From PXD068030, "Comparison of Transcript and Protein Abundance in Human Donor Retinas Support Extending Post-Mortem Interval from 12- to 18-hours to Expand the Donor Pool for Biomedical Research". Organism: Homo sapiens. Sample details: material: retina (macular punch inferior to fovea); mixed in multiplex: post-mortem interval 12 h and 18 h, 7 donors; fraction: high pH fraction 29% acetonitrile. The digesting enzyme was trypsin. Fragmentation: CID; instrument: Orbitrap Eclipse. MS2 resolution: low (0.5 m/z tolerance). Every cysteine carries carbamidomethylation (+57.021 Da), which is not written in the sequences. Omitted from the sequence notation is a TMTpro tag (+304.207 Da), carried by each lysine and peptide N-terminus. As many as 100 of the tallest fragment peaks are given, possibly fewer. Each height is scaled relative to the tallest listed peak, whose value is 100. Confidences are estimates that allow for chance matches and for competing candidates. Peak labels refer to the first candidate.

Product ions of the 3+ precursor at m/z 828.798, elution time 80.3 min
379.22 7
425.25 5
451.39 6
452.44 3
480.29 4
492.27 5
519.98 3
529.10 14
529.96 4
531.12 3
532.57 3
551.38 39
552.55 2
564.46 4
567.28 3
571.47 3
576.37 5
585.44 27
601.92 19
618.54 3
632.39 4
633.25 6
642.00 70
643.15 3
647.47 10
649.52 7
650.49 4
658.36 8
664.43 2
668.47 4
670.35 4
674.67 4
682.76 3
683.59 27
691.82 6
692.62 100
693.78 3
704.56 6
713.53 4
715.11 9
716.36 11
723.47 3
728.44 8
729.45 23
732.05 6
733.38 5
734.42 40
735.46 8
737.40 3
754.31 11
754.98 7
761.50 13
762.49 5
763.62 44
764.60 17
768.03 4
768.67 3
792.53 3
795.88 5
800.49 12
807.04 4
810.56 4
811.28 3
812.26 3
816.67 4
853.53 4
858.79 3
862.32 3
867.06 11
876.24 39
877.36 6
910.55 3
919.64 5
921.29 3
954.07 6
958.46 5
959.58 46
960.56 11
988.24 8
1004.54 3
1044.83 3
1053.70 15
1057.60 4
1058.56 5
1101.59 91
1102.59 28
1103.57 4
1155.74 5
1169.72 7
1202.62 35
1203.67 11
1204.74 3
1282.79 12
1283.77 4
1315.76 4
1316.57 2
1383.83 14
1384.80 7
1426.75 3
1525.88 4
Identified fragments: 379.22 y3, 492.27 y4, 664.43 y6, 761.50 y7, 1004.54 y9, 1101.59 y10, 551.38 y10 2+, 1202.62 y11, 601.92 y11 2+, 1315.76 y12, 658.36 y12 2+, 715.11 y13 2+, 1525.88 y14, 763.62 y14 2+, 876.24 y16 2+, 919.64 y17 2+, 647.47 b4, 734.42 b5, 959.58 b7, 529.10 b8 2+, 1169.72 b9, 585.44 b9 2+, 1282.79 b10, 642.00 b10 2+, 1383.83 b11, 692.62 b11 2+, 1053.70 b18 2+, 867.06 y16-H2O 2+, 716.36 b5-H2O, 683.59 b11-H2O 2+, 988.24 b17-H2O 2+, 735.46 b5 M+1, 762.49 y7 M+1, 960.56 b7 M+1, 1102.59 y10 M+1, 1203.67 y11 M+1, 1283.77 b10 M+1, 1316.57 y12 M+1, 1384.80 b11 M+1
Likeliest peptide: AGTLSPQPLLTPQDPTALGFR [high]
PTMs: only the fixed ones | Calculated monoisotopic mass: 2483.3709 Da | Share of listed intensity explained: 73% | Source protein: Purkinje cell protein 2 homolog (PCP2, Q8IVA1) | Protein's organism: Homo sapiens | Measured neutral mass: 2483.372 Da